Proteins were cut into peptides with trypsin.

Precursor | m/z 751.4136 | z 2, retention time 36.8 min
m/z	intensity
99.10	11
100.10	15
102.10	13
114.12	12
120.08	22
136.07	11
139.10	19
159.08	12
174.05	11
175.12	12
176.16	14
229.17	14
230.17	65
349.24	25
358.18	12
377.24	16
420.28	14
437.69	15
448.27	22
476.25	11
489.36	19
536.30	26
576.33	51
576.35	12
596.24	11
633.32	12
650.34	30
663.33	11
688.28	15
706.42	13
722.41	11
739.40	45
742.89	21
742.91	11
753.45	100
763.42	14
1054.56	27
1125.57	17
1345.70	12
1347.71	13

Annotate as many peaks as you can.
230.17  intact tag
576.33  b3
739.40  b4
650.34  y3
1054.56  y6
536.30  y2
349.24  a1
120.08  imm F
448.27  b2
1125.57  y7
377.24  b1
763.42  y4
420.28  a2
633.32  y3-NH3
742.91  parent-NH3++
476.25  internal-AQYL
136.07  imm Y

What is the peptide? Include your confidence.
(tmt)-FAQYLNC(cam)K(tmt)
Confidence in the match: 99%

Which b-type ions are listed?
b1, b2, b3 and b4.

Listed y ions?
y2, y3, y4, y6 and y7.